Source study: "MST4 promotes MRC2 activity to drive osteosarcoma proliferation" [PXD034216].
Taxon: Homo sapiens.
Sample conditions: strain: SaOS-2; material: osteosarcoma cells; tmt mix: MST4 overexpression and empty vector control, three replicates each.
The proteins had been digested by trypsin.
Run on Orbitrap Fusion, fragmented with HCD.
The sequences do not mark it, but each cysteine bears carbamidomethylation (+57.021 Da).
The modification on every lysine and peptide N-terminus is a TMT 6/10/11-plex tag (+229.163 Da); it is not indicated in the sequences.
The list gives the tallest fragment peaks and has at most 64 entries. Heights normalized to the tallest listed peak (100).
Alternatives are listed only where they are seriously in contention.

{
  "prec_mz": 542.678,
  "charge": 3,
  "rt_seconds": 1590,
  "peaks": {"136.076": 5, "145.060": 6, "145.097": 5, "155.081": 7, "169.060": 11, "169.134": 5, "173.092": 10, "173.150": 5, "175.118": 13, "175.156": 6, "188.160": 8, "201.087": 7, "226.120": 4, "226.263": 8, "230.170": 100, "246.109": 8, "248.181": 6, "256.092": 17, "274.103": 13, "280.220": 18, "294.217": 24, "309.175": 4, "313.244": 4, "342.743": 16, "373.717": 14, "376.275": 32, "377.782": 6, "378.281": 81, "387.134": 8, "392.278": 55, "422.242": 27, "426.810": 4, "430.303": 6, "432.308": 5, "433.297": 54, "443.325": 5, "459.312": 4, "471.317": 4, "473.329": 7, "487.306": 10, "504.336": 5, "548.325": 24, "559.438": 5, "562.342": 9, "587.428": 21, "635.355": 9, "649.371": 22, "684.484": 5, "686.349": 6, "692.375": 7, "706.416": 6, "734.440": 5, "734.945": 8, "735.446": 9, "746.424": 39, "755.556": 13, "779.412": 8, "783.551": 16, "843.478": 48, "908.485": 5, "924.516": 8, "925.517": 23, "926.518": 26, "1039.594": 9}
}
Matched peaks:
y1 +K 376.275
y2 +G 433.297
y3 +E 562.342
y4 +S 649.371
y5 +P 746.424
y5++ 373.717
y6 +P 843.478
y6++ 422.242
y8 +PV 1039.594
b1 +K 587.428
b1++ 294.217
b2 +P 684.484
b2++ 342.743
b3 +V 783.551
b3++ 392.278
y7-NH3 925.517
a1 559.438
a3 755.556
int. SEG-H2O 256.092
int. SEG 274.103
tag ion 230.170
y7-NH3 isotope 926.518
Candidate peptides:
* KPVPPSEGK [secure]
Modified residues: only the fixed ones | Molecular formula: C66[13C]12H131N14[15N]3O19 | Bond coverage: 8 of 8 | From protein: Bcl-2-like protein 13 (BCL2L13, Q9BXK5) | Protein's organism: Homo sapiens | Order not shown by the fragments: none